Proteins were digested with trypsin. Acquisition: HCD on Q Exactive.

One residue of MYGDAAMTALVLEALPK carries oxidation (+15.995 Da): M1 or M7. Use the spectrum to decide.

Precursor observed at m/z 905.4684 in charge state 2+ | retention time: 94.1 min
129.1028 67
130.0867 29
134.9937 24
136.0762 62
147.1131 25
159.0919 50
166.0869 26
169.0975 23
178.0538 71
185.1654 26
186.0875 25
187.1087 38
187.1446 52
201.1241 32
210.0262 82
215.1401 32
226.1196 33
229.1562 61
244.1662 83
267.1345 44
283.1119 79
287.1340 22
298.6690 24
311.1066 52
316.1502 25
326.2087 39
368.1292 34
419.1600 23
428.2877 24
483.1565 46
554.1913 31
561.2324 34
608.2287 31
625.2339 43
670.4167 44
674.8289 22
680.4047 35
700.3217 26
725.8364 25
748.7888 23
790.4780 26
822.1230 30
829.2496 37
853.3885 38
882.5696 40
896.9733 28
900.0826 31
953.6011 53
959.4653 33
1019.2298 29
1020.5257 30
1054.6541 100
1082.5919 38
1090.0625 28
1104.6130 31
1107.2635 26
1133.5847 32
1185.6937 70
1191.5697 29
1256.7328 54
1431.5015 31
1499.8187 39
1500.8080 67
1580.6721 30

Take b2 at 311.1066, y11 at 1185.6937 and y12 at 1256.7328: this evidence fits M1 and not M7. Assigned site M1: M(ox)YGDAAMTALVLEALPK.

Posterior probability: 0.99
Marked peaks: 1054.6541 (y10), 244.1662 (y2), 283.1119 (a2), 1185.6937 (y11), 129.1028 (y1-H2O), 136.0762 (Y immonium), 1256.7328 (y12), 953.6011 (y9), 311.1066 (b2), 483.1565 (b4), 670.4167 (y6), 625.2339 (b6), 882.5696 (y8), 1499.8187 (y15), 561.2324 (b6-CH4SO), 368.1292 (b3), 554.1913 (b5), 130.0867 (y1-NH3), 147.1131 (y1), 428.2877 (y4), 419.1600 (b4-CH4SO)